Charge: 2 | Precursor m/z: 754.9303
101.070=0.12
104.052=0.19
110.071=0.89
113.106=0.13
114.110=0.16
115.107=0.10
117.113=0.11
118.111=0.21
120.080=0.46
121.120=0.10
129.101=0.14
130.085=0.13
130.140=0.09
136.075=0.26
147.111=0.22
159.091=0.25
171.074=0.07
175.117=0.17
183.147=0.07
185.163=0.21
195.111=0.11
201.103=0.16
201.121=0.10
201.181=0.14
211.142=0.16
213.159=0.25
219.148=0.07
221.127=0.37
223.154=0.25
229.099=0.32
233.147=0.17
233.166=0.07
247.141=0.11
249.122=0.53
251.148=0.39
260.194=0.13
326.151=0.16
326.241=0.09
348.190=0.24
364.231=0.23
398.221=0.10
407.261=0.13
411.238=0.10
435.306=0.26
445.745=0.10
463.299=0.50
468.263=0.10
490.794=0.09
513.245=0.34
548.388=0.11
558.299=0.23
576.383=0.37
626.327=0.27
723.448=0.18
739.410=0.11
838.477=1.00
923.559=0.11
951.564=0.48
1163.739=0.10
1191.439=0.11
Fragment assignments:
233.147	y2
558.299	y5
213.159	b2
326.241	b3
463.299	b4
576.383	b5
723.448	b6
838.477	b7
951.564	b8
185.163	a2
435.306	a4
548.388	a5
923.559	a8
326.151	internal PPM
364.231	internal ILH
513.245	internal HLFD
104.052	imm M
110.071	imm H
120.080	imm F
Proposed peptides:
#1 VILHLFDIPPMLT: 0.99
Calculated mass: 1507.8473 Da; Error: -0.8 ppm; Matched intensity: 48%; Bond coverage: 8 of 12; Protein match: Malate dehydrogenase, cytoplasmic (CSKR_111940, Q5DM86); Observed mass: 1507.846 Da; Peptide ends: one end was not made by the enzyme

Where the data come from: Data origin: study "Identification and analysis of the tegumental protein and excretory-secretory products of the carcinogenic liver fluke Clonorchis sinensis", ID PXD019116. Species in the dataset: Rattus norvegicus and Clonorchis sinensis. The sample: time: adult stage. Proteolysis: trypsin. Instrument used: LTQ Orbitrap Elite.